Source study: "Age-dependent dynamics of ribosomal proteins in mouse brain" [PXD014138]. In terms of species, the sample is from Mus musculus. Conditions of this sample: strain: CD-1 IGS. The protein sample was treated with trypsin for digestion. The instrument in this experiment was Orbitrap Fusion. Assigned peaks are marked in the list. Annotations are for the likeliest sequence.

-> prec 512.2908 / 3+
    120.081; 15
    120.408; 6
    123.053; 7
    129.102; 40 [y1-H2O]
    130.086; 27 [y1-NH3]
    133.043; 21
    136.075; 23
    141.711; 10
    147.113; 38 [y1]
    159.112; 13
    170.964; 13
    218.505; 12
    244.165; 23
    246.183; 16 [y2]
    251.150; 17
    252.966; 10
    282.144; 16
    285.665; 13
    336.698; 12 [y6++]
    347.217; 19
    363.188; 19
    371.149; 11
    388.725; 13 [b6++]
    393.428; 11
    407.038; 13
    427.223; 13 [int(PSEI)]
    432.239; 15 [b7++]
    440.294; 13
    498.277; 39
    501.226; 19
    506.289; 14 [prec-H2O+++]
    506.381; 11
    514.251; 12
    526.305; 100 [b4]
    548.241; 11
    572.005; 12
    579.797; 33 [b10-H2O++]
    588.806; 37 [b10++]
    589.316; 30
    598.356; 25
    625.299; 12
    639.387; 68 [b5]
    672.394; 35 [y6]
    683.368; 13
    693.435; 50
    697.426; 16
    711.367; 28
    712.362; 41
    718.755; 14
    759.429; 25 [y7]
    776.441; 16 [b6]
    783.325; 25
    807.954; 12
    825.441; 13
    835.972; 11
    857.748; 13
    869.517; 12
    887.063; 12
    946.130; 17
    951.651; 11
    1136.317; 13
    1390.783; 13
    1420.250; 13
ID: (fo)-RLIDLHSPSEIVK, probability 75%; else anything else, probability 25%
Measured neutral mass: 1533.851 Da